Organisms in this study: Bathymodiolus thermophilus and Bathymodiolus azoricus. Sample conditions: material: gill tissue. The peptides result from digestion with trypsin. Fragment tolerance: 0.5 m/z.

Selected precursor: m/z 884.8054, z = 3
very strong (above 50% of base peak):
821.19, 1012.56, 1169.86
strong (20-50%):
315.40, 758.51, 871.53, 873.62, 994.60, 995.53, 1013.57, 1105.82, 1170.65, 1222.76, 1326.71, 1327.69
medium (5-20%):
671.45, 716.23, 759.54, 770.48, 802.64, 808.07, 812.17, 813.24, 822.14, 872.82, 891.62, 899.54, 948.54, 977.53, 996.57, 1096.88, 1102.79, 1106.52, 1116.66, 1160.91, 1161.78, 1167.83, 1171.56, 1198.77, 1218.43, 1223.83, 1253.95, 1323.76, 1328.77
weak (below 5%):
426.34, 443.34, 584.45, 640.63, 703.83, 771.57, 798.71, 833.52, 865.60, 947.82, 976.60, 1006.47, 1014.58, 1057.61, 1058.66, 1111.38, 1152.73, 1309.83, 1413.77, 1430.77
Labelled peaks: 315.40 (y3), 426.34 (y4-NH3), 443.34 (y4), 671.45 (y6), 716.23 (y13^2), 758.51 (y7), 759.54 (y7 M+1), 798.71 (b15^2), 812.17 (y15-H2O^2), 821.19 (y15^2), 871.53 (y8), 891.62 (b16^2), 899.54 (b8), 994.60 (b9-H2O), 995.53 (b9-NH3), 996.57 (b9-NH3 M+1), 1012.56 (b9), 1013.57 (b9 M+1), 1057.61 (y9), 1105.82 (b20^2), 1160.91 (b21-H2O^2), 1169.86 (b21^2), 1218.43 (b22^2), 1222.76 (b11), 1223.83 (b11 M+1), 1253.95 (b23^2), 1323.76 (b12), 1413.77 (y13-NH3), 1430.77 (y13)
Possible identities:
1. TLSLNNQQIPITTGNWISDLQPAK - almost certain, 99%
Mods: none; Elemental formula: C117H190N32O38; Calculated monoisotopic mass: 2651.3919 Da; Error: +0.9 ppm; Share of listed intensity explained: 63%; Cleavages seen: 12 of 23; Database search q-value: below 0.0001; Neutral mass: 2651.394 Da